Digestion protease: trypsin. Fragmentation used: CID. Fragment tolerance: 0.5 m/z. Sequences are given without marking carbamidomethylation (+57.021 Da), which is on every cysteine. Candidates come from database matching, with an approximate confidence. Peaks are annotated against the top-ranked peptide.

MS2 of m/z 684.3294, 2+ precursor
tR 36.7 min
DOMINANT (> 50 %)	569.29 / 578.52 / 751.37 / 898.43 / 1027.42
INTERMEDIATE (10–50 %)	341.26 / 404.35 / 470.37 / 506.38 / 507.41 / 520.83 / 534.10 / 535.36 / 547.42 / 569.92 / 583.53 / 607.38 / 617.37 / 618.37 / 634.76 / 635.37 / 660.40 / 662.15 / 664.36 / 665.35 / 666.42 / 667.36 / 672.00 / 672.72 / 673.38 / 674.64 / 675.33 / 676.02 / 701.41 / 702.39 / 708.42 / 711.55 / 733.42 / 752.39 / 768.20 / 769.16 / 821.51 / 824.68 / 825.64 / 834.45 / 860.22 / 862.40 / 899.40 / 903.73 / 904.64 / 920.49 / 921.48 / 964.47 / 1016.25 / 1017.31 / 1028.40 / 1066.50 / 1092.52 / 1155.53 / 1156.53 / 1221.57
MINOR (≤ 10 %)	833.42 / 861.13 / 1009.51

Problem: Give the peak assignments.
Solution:
  404.35 y3 +QEK
  535.36 y4 +M
  664.36 y5 +E
  751.37 y6 +S
  898.43 y7 +F
  1027.42 y8 +E
  1155.53 y9 +Q
  578.52 y9++
  341.26 b3 +VLQ
  470.37 b4 +E
  617.37 b5 +F
  833.42 b7 +SE
  964.47 b8 +M
  1092.52 b9 +Q
  1221.57 b10 +E
  1009.51 y8-H2O
  675.33 precursor-H2O++
  618.37 b5 13C
  665.35 y5 13C
  752.39 y6 13C
  899.40 y7 13C
  1028.40 y8 13C
  1156.53 y9 13C

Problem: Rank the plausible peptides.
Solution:
* VLQEFSEMQEK: 0.99

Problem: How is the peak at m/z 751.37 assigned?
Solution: Assignment for m/z 751.37: y6, i.e. the last 6 residues (SEMQEK), charge 1+.